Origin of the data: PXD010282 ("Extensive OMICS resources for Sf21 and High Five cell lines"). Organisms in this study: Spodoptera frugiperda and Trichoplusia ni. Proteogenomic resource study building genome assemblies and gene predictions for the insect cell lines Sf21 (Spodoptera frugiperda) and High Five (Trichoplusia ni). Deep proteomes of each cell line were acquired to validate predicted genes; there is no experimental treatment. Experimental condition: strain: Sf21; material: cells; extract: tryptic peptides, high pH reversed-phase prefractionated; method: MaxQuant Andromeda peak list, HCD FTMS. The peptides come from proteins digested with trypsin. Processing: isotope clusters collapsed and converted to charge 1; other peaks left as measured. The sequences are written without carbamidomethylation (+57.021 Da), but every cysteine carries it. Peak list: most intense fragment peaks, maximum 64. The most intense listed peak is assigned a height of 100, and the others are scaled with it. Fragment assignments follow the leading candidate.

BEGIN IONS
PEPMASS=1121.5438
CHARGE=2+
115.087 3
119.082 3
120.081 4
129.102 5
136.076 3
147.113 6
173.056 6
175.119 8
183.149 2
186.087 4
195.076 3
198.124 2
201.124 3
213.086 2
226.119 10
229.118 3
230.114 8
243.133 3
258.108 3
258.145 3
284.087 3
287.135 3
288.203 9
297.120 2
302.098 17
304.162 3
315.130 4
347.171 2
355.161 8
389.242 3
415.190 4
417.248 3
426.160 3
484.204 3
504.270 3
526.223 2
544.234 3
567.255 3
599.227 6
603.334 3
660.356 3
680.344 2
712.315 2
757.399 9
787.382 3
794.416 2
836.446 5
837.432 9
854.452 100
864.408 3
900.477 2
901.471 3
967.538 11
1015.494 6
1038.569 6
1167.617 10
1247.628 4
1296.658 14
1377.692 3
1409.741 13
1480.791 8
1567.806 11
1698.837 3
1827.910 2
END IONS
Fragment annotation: 175.119 y1 | 288.203 y2 | 417.248 y3 | 603.334 y4 | 660.356 y5 | 757.399 y6 | 854.452 y7 | 967.538 y8 | 1038.569 y9 | 1167.617 y10 | 1296.658 y11 | 1409.741 y12 | 1480.791 y13 | 1567.806 y14 | 1698.837 y15 | 1827.910 y16 | 230.114 b2 | 287.135 b3 | 415.190 b4 | 544.234 b5 | 836.446 y7-H2O | 837.432 y7-NH3 | 213.086 b2-NH3 | 526.223 b5-H2O | 186.087 QG internal | 243.133 LE internal | 258.108 QE internal | 297.120 GQE-H2O internal | 315.130 GQE internal | 567.255 PPGWE internal | 680.344 PPGWEI internal
Sequence: TQGQEMSALEEALPPGWEIR, 99%
Mods: none
Elemental formula: C97H152N26O33S
Theoretical neutral mass: 2241.0736 Da
Backbone bonds with an ion: 18 of 19
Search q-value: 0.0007
From protein: E3 ubiquitin-protein ligase (LOC118273683, A0A2H1WID2)
Protein positions: 458-477
Organism: Spodoptera frugiperda